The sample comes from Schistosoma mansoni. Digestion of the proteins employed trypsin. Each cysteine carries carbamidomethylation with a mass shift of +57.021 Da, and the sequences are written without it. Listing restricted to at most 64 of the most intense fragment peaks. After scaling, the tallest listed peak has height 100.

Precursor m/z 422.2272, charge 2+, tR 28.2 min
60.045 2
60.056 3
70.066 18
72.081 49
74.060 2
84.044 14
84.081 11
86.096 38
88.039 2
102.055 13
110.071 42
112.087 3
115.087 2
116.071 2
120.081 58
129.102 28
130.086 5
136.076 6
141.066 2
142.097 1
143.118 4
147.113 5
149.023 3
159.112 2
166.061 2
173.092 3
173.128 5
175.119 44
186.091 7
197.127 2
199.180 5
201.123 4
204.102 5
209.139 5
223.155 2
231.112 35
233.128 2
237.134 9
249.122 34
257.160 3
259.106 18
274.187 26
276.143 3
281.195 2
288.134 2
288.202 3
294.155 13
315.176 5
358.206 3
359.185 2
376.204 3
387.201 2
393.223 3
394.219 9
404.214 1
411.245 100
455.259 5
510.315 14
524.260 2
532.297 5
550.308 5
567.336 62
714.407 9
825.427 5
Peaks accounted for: {"y1 +R": 175.119, "y2 +V": 274.187, "y3 +H": 411.245, "y4 +V": 510.315, "y5 +G": 567.336, "y6 +F": 714.407, "y2-NH3": 257.160, "y3-NH3": 394.219, "y5-NH3": 550.308, "b2-H2O": 259.106, "a1": 102.055, "a2": 249.122, "VH-CO internal": 209.139, "VH internal": 237.134, "GVH internal": 294.155, "GVHV internal": 393.223, "immonium V": 72.081, "immonium E-H2O": 84.044, "immonium H": 110.071, "immonium R-NH3": 112.087, "immonium F": 120.081}
First choice: EFGVHVR
Match confidence: confident
Molecular formula: C38H58N12O10; Error: -0.0 ppm; Bond coverage: 6 of 6; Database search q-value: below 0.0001; Neutral mass: 842.440 Da; Stretches of unproven order: none